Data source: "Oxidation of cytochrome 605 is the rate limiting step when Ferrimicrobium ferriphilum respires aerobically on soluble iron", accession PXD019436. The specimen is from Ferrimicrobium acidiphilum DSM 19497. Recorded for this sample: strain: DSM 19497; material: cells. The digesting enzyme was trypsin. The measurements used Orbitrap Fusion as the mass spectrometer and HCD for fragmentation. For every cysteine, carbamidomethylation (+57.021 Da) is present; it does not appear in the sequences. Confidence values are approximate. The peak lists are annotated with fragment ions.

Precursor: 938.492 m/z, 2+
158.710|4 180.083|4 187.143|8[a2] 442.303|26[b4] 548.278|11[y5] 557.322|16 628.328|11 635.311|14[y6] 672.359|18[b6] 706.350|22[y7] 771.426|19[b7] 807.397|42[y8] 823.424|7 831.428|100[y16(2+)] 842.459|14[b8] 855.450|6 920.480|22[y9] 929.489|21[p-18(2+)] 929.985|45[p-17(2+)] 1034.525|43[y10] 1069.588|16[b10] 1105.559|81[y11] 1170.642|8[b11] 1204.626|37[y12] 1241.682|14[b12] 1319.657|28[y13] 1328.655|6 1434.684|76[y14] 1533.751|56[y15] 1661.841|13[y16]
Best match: TIKVDDVANLTASSASQR
Confidence in the match: 99%
Modifications: none
Monoisotopic mass: 1874.9698 Da
Bond coverage: 12 of 17
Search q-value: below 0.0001
Protein match: non-specific serine/threonine protein kinase (spk1, A0A0D8FWM5)
Position in protein: 376-393
Protein's organism: Ferrimicrobium acidiphilum
Observed mass: 1874.969 Da